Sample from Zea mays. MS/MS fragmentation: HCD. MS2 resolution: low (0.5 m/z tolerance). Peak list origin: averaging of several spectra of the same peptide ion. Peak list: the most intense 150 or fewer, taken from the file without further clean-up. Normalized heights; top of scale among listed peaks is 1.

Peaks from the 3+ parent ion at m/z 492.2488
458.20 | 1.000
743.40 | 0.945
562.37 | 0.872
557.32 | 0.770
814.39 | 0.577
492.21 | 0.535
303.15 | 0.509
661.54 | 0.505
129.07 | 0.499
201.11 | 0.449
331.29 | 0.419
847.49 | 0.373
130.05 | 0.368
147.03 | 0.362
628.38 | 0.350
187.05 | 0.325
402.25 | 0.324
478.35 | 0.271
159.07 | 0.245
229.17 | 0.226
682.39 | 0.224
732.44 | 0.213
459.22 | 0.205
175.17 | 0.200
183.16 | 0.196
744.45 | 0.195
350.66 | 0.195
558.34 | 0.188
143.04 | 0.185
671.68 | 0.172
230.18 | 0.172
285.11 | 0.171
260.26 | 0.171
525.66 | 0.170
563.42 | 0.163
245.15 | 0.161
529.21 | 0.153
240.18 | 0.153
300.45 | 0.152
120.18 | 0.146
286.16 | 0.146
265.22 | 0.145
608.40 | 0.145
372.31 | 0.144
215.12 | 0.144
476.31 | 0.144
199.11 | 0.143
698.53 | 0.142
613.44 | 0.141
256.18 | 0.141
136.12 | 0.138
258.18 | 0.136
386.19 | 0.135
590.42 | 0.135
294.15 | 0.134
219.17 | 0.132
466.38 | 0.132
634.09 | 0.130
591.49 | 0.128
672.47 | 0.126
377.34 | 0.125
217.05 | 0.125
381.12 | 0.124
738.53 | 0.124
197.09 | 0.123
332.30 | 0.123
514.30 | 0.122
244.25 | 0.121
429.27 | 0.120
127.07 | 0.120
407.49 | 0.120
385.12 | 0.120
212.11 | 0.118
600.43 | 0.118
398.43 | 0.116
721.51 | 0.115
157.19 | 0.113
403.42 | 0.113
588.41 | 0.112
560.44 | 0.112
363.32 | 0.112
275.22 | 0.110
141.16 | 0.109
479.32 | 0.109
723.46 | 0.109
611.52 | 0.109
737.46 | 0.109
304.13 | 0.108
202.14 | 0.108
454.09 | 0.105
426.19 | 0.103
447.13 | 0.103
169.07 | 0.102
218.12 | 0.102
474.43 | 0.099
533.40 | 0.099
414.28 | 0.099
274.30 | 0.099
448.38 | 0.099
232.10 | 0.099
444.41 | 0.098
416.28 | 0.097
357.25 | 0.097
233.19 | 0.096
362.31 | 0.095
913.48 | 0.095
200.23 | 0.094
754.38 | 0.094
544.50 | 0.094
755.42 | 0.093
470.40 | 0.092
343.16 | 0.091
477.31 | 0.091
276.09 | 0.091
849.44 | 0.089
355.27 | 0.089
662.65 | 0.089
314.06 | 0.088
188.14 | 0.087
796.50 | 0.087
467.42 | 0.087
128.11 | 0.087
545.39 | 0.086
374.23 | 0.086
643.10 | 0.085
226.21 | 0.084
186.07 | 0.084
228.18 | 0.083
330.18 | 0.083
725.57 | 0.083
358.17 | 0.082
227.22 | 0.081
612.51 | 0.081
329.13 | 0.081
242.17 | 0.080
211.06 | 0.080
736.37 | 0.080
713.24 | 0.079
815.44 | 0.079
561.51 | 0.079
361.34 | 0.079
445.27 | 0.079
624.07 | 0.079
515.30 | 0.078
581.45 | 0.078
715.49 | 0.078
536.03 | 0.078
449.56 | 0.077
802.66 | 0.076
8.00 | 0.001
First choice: ARDDVADAVC(cam)AALK
Reliability: 0.99
Modified residues: carbamidomethylation on C10
Elemental formula: C60H103N19O22S
Matched intensity: 36%
Cleavages seen: 12 of 13
Explained peaks: [(129.07, "y1-H2O"), (147.03, "y1"), (228.18, "b2"), (260.26, "y2"), (331.29, "y3"), (343.16, "b3"), (372.31, "b7^2"), (402.25, "y4"), (403.42, "y4 13C"), (458.20, "b4"), (459.22, "b4 13C"), (557.32, "b5"), (558.34, "b5 13C"), (562.37, "y5"), (563.42, "y5 13C"), (608.40, "b12^2"), (628.38, "b6"), (661.54, "y6"), (662.65, "y6 13C"), (715.49, "y7-NH3"), (732.44, "y7"), (743.40, "b7"), (744.45, "b7 13C"), (814.39, "b8"), (815.44, "b8 13C"), (847.49, "y8"), (913.48, "b9")]